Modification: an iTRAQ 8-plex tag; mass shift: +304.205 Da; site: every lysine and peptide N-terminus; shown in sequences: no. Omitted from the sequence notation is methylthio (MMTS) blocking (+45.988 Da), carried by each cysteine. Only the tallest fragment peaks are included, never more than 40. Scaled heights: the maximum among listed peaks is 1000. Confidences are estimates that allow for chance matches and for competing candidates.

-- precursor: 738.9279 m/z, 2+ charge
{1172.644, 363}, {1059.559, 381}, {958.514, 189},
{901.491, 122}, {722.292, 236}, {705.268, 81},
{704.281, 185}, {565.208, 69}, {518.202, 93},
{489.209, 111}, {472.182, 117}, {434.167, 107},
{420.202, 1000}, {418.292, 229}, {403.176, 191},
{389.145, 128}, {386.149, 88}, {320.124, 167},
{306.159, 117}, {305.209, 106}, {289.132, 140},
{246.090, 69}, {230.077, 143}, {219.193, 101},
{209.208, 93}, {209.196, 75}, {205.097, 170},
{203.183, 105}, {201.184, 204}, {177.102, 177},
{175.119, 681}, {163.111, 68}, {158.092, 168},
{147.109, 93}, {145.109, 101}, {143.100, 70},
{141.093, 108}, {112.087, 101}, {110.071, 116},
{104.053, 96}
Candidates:
  LTGPAAGVMTVR (0.90)
Modifications: only the fixed ones
Matched intensity: 28%
Backbone bonds with an ion: 4 of 11
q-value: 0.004
Measured neutral mass: 1475.841 Da
Residues whose order the peaks leave open: P4-V11
Peak assignments:
{1172.644, 363} "none", {1059.559, 381} "y11", {958.514, 189} "y10",
{901.491, 122} "y9", {722.292, 236} "none", {705.268, 81} "none",
{704.281, 185} "none", {565.208, 69} "none", {518.202, 93} "none",
{489.209, 111} "none", {472.182, 117} "none", {434.167, 107} "none",
{420.202, 1000} "none", {418.292, 229} "b1", {403.176, 191} "none",
{389.145, 128} "none", {386.149, 88} "none", {320.124, 167} "none",
{306.159, 117} "none", {305.209, 106} "none", {289.132, 140} "none",
{246.090, 69} "none", {230.077, 143} "none", {219.193, 101} "none",
{209.208, 93} "none", {209.196, 75} "none", {205.097, 170} "none",
{203.183, 105} "none", {201.184, 204} "none", {177.102, 177} "none",
{175.119, 681} "y1", {163.111, 68} "none", {158.092, 168} "y1-NH3",
{147.109, 93} "none", {145.109, 101} "none", {143.100, 70} "none",
{141.093, 108} "none", {112.087, 101} "imm(R-NH3)", {110.071, 116} "none",
{104.053, 96} "imm(M)"

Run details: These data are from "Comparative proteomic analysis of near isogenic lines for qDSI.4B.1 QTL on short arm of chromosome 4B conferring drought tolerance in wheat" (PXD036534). This sample is of Triticum aestivum origin. Near-isogenic wheat lines differing at the drought tolerance QTL qDSI.4B.1 on chromosome 4BS (tolerant versus susceptible isolines) were grown under well-watered or drought stress conditions, and flag leaves were sampled 7 days after anthesis. Leaf proteomes were compared by iTRAQ 8-plex labelling to find proteins behind the tolerance, with three biological replicates. Conditions of this sample: strain: near-isogenic line pair qDSI.4B.1-8; material: flag leaf; time: 7 days after anthesis; fraction: 8. Protein digestion was performed with trypsin. Instrument used: Q Exactive HF.